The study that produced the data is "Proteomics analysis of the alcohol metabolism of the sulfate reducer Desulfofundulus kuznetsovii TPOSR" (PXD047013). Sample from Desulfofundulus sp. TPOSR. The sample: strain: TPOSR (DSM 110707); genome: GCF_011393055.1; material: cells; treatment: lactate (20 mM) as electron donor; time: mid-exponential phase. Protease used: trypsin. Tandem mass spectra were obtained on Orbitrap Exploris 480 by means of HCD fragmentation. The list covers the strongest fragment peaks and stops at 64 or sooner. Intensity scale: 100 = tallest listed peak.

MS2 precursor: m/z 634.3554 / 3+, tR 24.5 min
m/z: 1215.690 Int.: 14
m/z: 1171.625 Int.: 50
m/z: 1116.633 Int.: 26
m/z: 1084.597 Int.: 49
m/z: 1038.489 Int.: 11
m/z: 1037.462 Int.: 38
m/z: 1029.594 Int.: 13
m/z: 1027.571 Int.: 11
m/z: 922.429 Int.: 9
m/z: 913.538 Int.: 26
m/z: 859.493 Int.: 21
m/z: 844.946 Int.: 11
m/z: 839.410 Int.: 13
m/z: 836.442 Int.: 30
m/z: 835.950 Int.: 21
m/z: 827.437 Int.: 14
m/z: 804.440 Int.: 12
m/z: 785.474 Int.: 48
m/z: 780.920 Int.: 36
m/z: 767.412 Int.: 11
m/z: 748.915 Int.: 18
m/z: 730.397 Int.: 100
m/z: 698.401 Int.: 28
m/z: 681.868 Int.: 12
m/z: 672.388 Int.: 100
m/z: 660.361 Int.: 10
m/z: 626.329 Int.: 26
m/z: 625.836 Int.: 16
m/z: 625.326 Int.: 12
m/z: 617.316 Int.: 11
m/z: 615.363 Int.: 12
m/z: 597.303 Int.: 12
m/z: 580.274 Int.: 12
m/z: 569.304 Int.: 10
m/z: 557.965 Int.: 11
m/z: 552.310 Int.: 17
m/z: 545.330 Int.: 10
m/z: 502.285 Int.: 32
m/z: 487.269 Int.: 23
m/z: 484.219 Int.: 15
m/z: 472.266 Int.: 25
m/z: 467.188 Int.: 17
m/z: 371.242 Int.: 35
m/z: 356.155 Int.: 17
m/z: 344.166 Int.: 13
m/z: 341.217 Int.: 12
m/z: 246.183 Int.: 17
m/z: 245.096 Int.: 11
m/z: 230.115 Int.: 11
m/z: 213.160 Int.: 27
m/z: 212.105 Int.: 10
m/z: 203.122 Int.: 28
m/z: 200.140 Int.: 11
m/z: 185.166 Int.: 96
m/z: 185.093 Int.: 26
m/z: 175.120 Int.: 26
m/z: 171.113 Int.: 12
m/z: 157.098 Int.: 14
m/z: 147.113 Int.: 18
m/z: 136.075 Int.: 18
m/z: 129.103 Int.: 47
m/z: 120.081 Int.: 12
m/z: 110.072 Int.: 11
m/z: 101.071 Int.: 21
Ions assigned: 147.113 (y1), 246.183 (y2), 545.330 (y5), 660.361 (y6), 859.493 (y8), 1029.594 (y10), 1116.633 (y11), 1215.690 (y12), 681.868 (y13^2), 730.397 (y14^2), 780.920 (y15^2), 844.946 (y16^2), 213.160 (b2), 341.217 (b3), 129.103 (y1-18), 698.401 (y14-64^2), 748.915 (y15-64^2), 835.950 (y16-18^2), 836.442 (y16-17^2), 767.412 (b7-18), 185.166 (a2), 344.166 (int PM[Oxidation]V), 101.071 (imm(Q))
Best hit: VIQTPM[Oxidation]VSAVAKDGIEVK (99%)
Intensity explained: 41%
Cleavages seen: 12 of 17
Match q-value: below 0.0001
Order not shown by the fragments: V1-I2, A9-V10, A11-K12, G14-E16